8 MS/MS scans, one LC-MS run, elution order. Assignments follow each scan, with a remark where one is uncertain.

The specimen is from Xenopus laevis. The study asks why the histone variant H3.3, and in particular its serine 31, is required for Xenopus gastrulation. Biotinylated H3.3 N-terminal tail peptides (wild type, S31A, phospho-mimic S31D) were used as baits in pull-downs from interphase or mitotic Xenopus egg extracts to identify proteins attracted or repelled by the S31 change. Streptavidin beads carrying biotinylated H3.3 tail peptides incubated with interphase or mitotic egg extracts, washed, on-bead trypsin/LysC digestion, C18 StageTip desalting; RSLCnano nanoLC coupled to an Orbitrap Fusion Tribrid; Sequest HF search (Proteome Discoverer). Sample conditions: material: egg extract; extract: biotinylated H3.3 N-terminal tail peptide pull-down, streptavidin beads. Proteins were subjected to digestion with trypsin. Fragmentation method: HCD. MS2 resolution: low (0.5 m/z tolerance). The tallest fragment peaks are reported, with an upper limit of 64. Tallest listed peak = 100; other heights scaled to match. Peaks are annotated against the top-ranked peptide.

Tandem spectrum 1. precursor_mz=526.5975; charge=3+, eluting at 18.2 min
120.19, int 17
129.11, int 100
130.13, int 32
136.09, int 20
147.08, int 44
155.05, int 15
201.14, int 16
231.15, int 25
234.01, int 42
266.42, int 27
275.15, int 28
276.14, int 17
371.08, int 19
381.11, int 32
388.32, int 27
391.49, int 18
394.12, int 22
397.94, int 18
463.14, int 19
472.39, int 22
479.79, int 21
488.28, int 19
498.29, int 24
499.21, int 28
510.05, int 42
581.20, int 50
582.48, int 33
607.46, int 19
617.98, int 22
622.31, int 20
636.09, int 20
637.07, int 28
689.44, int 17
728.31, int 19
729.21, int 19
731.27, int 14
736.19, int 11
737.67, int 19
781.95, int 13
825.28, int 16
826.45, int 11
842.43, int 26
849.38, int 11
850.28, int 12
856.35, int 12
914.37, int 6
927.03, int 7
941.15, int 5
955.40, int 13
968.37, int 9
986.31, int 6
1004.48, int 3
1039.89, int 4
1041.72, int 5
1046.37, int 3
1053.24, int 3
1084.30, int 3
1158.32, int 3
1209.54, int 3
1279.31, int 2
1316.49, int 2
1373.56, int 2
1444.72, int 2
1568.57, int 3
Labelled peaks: 120.19 -> F immonium | 129.11 -> y(1)-H2O+ | 147.08 -> y(1)+ | 234.01 -> y(2)+ | 275.15 -> b(5)++ | 381.11 -> y(3)+ | 499.21 -> b(9)++ | 510.05 -> y(4)+ | 581.20 -> y(5)+ | 636.09 -> b(6)+ | 728.31 -> y(6)+ | 825.28 -> y(7)-NH3+ | 826.45 -> y(7)-NH3+ isotope | 842.43 -> y(7)+ | 849.38 -> b(8)+ | 941.15 -> y(8)+
Putative IDs:
  KHPDASVNFAEFSK selected as M+1, probability 99%
Molecular formula: C71H105N19O22
Matched intensity: 42%
Residues whose order the peaks leave open: K1-A5

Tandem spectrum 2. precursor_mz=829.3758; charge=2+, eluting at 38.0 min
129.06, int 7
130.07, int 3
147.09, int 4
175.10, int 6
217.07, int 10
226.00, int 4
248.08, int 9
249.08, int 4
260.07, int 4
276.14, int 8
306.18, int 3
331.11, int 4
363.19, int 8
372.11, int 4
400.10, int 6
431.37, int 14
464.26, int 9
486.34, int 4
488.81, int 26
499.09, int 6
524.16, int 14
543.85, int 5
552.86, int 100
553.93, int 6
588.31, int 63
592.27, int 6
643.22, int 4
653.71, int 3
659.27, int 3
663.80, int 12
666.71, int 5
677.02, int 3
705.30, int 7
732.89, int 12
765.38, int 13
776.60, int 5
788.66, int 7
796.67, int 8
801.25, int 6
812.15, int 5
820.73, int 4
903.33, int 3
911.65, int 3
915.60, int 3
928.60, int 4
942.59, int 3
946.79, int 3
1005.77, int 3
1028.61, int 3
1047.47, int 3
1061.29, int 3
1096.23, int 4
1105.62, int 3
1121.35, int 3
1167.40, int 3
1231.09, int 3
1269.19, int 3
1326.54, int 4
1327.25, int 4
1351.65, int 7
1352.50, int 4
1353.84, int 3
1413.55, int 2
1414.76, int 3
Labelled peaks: 175.10 -> y(1)+ | 217.07 -> a(2)+ | 306.18 -> y(2)+ | 363.19 -> y(3)+ | 431.37 -> y(7)++ | 464.26 -> y(4)+ | 488.81 -> y(8)++ | 524.16 -> y(9)++ | 552.86 -> y(10)++ | 588.31 -> y(11)++ | 592.27 -> y(5)+ | 663.80 -> y(12)++ | 705.30 -> y(6)+ | 1047.47 -> y(9)+ | 1326.54 -> y(12)+ | 1413.55 -> y(13)+
Putative IDs:
  MLSC(triox)AGADRLQTGMR, probability 90%
Molecular formula: C63H112N22O24S3
Matched intensity: 56%
Residues whose order the peaks leave open: M1-L2

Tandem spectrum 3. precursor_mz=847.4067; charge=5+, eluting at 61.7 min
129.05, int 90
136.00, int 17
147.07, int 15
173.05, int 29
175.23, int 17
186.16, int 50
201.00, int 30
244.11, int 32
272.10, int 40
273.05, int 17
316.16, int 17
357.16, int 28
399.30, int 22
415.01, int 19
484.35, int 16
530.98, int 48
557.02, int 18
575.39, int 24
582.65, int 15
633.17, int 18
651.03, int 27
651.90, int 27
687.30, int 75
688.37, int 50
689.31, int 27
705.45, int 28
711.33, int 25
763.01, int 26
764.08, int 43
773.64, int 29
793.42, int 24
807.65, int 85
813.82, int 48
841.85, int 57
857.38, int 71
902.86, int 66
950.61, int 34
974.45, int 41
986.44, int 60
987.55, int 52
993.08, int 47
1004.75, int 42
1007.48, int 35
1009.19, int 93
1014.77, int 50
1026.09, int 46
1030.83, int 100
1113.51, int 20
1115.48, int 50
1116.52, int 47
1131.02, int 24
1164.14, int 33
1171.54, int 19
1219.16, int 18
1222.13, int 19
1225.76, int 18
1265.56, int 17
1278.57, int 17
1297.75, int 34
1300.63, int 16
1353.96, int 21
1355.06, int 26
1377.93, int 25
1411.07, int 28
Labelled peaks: 136.00 -> Y immonium | 173.05 -> a(2)+ | 201.00 -> b(2)+ | 651.03 -> y(12)++ | 687.30 -> y(6)+ | 764.08 -> y(14)++ | 857.38 -> y(8)+ | 902.86 -> b(24)+++ | 974.45 -> y(26)+++ | 986.44 -> y(9)+ | 1007.48 -> y(27)+++ | 1115.48 -> y(10)+ | 1265.56 -> y(23)-NH3++ or y(23)-H2O++ | 1300.63 -> y(12)+ | 1353.96 -> b(24)++
Putative IDs:
  ISSM(ox)NSAHCEHVEDEGESRYVLTDIIGKEEGIGVENLR selected as M+1, probability 85%
Molecular formula: C176H283N51O66S2
Matched intensity: 26%
Residues whose order the peaks leave open: I1-S2, S3-H11, E13-D24, G27-K28, G31-I32, G33-R38

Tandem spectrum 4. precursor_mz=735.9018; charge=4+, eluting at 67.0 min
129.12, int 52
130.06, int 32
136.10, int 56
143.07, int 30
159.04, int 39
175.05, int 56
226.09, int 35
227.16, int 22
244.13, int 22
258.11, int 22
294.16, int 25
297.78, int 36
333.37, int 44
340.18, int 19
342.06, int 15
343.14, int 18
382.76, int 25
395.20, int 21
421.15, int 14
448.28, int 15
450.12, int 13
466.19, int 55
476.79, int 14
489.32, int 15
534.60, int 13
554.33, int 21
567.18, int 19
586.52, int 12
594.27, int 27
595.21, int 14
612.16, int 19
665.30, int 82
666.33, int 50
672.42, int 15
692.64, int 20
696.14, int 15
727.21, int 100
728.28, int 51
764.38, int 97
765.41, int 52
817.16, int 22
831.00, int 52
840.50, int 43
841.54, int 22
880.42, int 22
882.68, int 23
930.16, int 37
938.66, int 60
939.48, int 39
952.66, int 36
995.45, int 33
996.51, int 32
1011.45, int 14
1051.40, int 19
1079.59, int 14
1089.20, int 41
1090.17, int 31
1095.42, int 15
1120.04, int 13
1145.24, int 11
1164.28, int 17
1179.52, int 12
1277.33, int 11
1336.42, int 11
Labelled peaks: 129.12 -> a(1)+ or y(1)-H2O+ | 159.04 -> W immonium | 258.11 -> y(2)-NH3+ | 297.78 -> b(5)++ | 333.37 -> b(6)++ | 382.76 -> b(7)++ | 448.28 -> b(4)-H2O+ | 466.19 -> b(4)+ | 554.33 -> y(15)+++ | 594.27 -> b(5)+ | 665.30 -> b(6)+ | 727.21 -> y(6)+ | 728.28 -> y(6)+ isotope | 764.38 -> b(7)+ | 765.41 -> b(7)+ isotope | 817.16 -> b(15)++ | 831.00 -> y(15)++ | 840.50 -> y(7)+ | 841.54 -> y(7)+ isotope | 938.66 -> b(17)++ | 952.66 -> y(17)++ | 1051.40 -> b(19)++ | 1089.20 -> y(19)++ | 1179.52 -> y(10)+ | 1277.33 -> b(23)++ | 1336.42 -> y(24)++
Putative IDs:
  RIPVQAVW(ox)AGWGHASENPKLPELLQK, probability 55%
  RIPVQAVWAGW(ox)GHASENPKLPELLQK, probability 15%

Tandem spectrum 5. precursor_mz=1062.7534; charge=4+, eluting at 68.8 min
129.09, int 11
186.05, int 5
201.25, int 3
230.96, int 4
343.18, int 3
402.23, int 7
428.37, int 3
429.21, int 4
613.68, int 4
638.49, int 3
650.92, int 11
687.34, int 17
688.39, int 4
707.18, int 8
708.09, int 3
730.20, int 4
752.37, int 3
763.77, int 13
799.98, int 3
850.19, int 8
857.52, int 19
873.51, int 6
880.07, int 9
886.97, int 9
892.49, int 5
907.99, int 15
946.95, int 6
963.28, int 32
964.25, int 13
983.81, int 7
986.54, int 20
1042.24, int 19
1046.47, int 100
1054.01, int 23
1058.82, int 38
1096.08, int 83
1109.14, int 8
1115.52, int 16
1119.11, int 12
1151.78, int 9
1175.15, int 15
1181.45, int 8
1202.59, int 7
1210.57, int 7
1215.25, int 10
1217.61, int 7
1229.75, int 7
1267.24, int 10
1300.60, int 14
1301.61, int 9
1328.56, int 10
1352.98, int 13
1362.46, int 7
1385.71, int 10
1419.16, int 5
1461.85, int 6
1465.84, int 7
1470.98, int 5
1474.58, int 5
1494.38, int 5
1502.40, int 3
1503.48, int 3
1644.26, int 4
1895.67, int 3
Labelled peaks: 201.25 -> b(2)+ | 402.23 -> y(3)+ | 429.21 -> y(8)++ | 650.92 -> y(12)++ | 687.34 -> y(6)+ | 688.39 -> y(6)+ isotope | 763.77 -> y(14)++ | 857.52 -> y(8)+ | 880.07 -> b(16)++ | 886.97 -> y(24)-H2O+++ | 907.99 -> b(24)+++ | 963.28 -> b(9)+ | 964.25 -> b(9)+ isotope | 986.54 -> y(9)+ | 1096.08 -> y(29)+++ | 1115.52 -> y(10)+ | 1181.45 -> y(21)++ | 1300.60 -> y(12)+ | 1301.61 -> y(12)+ isotope | 1328.56 -> b(12)+ | 1465.84 -> b(26)-H2O++ | 1474.58 -> b(26)++ | 1494.38 -> b(27)-H2O++ | 1503.48 -> b(27)++
Putative IDs:
  ISSMNSAHC(diox)EHVEDEGESRYVLTDIIGKEEGIGVENLR, probability 50%
  ISSM(diox)NSAHCEHVEDEGESRYVLTDIIGKEEGIGVENLR, probability 25%

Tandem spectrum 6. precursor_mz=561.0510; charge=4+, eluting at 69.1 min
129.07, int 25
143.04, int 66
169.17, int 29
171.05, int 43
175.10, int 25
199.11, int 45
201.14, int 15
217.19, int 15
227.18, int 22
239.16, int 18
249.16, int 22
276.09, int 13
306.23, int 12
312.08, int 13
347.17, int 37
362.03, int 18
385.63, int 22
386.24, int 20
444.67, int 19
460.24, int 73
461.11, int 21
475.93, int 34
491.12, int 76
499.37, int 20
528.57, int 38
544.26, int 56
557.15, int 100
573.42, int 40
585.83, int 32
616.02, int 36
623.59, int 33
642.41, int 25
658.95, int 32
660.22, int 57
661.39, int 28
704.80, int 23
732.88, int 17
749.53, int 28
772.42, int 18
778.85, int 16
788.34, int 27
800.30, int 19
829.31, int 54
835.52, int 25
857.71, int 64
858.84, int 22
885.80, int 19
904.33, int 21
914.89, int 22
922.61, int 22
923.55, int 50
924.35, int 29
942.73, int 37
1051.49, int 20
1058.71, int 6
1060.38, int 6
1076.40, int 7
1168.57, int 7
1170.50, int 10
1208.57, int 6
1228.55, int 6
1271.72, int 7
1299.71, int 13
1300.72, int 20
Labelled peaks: 143.04 -> a(2)+ | 171.05 -> b(2)+ | 175.10 -> y(1)+ | 276.09 -> y(2)+ | 347.17 -> y(3)+ | 460.24 -> y(4)+ | 461.11 -> y(4)+ isotope | 573.42 -> y(5)+ | 616.02 -> y(16)+++ | 623.59 -> b(11)++ | 642.41 -> y(6)-H2O+ | 658.95 -> b(12)++ | 660.22 -> y(6)+ | 661.39 -> y(6)+ isotope | 749.53 -> y(13)++ | 788.34 -> y(7)+ | 800.30 -> y(14)++ | 857.71 -> y(15)++ | 1076.40 -> y(10)-NH3+ | 1228.55 -> b(11)-NH3+
Putative IDs:
  GLLLMDTTFRD(-h2o)AHQSLLATR, probability 40%
  GLLLMDTT(-h2o)FRDAHQSLLATR, probability 35%
  GLLLMDT(-h2o)TFRDAHQSLLATR, probability 5%

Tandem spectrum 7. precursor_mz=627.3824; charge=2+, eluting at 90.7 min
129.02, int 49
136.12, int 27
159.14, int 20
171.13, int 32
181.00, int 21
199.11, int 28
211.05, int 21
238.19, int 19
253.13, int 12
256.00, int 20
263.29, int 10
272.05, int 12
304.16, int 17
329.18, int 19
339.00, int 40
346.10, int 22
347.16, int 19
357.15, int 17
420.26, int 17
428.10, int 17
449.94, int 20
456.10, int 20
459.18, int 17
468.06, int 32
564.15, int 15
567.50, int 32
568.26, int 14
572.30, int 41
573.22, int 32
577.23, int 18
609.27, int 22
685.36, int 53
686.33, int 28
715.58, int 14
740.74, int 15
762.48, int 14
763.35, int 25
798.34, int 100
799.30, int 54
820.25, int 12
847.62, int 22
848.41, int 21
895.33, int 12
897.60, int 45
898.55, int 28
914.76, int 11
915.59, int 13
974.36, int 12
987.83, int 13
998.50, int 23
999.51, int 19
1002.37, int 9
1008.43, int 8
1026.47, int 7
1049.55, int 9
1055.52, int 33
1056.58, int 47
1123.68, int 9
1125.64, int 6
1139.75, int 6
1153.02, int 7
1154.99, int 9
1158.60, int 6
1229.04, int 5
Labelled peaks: 171.13 -> a(2)+ | 181.00 -> b(2)-H2O+ | 199.11 -> b(2)+ | 238.19 -> b(3)-H2O+ | 256.00 -> b(3)+ | 329.18 -> a(4)+ or y(3)-NH3+ | 339.00 -> b(4)-H2O+ | 346.10 -> y(3)+ | 357.15 -> b(4)+ | 428.10 -> a(5)+ | 456.10 -> b(5)+ | 459.18 -> y(4)+ | 572.30 -> y(5)+ | 685.36 -> y(6)+ | 686.33 -> y(6)+ isotope | 798.34 -> y(7)+ | 799.30 -> y(7)+ isotope | 897.60 -> y(8)+ | 898.55 -> y(8)+ isotope | 998.50 -> y(9)+ | 999.51 -> y(9)+ isotope | 1055.52 -> y(10)+
Putative IDs:
  TPGTVLILLNGR, probability 99%
Molecular formula: C56H100N16O16
Matched intensity: 50%
Residues whose order the peaks leave open: T1-P2, N10-R12

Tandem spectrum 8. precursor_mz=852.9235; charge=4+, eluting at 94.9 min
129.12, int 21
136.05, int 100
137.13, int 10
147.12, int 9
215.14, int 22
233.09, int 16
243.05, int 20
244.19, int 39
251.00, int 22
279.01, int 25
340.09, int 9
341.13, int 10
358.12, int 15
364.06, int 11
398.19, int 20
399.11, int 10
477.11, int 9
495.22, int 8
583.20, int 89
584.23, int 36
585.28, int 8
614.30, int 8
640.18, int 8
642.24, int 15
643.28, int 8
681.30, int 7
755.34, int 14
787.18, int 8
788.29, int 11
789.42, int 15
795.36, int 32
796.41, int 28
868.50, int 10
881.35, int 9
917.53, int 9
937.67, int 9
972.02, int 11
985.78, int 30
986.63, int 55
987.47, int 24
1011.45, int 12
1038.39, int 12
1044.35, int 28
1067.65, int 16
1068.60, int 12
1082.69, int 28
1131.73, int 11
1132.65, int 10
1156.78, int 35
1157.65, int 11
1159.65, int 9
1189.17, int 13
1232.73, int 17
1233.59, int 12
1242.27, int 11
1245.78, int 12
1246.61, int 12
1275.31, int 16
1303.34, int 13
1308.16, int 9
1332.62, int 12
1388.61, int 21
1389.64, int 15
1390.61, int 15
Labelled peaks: 129.12 -> y(1)-H2O+ | 136.05 -> Y immonium | 147.12 -> y(1)+ | 244.19 -> y(2)+ | 251.00 -> a(2)+ | 279.01 -> b(2)+ | 340.09 -> y(3)-H2O+ | 341.13 -> y(3)-NH3+ | 358.12 -> y(3)+ | 398.19 -> y(7)++ | 477.11 -> b(4)-H2O+ | 495.22 -> b(4)+ | 583.20 -> y(5)+ | 584.23 -> y(5)+ isotope | 642.24 -> b(5)+ | 681.30 -> y(6)-NH3+ | 795.36 -> y(7)+ | 881.35 -> y(15)++ | 937.67 -> y(16)++ | 972.02 -> y(24)+++ | 1067.65 -> y(18)++ | 1131.73 -> y(19)++ | 1189.17 -> y(20)++ | 1232.73 -> b(20)-H2O++ | 1245.78 -> y(21)++ | 1246.61 -> a(10)+
Putative IDs:
  YDTDFYILDKYPLAVRPFYTMPDPQNPK selected as M+1, probability 99%
Molecular formula: C161H231N35O45S
Matched intensity: 49%
Residues whose order the peaks leave open: Y1-D2, T3-D4, Y6-I7, Y11-P12, A14-M21, P22-D23, P24-Q25